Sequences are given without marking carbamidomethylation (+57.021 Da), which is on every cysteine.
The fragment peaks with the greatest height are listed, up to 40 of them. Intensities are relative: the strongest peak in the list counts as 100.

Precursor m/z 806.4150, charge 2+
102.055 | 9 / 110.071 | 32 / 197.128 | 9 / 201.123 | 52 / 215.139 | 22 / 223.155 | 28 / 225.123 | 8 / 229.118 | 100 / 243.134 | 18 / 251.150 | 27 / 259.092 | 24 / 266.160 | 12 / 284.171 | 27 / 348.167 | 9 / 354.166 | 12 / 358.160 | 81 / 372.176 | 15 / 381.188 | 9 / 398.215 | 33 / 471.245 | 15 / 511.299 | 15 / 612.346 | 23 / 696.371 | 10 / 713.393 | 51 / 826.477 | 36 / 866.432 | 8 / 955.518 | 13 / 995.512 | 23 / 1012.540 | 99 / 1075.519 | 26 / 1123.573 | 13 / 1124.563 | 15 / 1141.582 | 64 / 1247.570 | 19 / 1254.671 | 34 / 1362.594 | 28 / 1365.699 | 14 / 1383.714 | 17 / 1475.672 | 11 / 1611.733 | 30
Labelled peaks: 229.118 -> b2 | 1012.540 -> y9 | 358.160 -> b3 | 1141.582 -> y10 | 201.123 -> a2 | 713.393 -> y6 | 826.477 -> y7 | 1254.671 -> y11 | 398.215 -> y3 | 110.071 -> Imm-H | 284.171 -> y2 | 259.092 -> int EE | 612.346 -> y5 | 995.512 -> y9-NH3 | 215.139 -> int IT | 243.134 -> int EL | 1383.714 -> y12 | 511.299 -> y4 | 372.176 -> int EEL | 1124.563 -> y10-NH3 | 471.245 -> b4 | 1365.699 -> y12-H2O | 1123.573 -> y10-H2O | 955.518 -> y8 | 354.166 -> int EEL-H2O | 266.160 -> y2-H2O | 696.371 -> y6-NH3 | 102.055 -> Imm-E | 381.188 -> y3-NH3 | 197.128 -> int IT-H2O | 225.123 -> int EL-H2O
Candidates: {"VEELEGEITTLNHK": "99%"}
Modified residues: none
Formula: C69H114N18O26
Precursor mass error: +0.2 ppm
Matched intensity: 83%
Bond coverage: 11 of 13
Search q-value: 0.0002

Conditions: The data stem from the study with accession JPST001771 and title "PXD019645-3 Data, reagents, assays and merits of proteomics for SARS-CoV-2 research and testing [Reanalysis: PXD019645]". Sample details: material: cells. Cleaved with trypsin. The mass spectrometer used for acquisition was Orbitrap Fusion Lumos.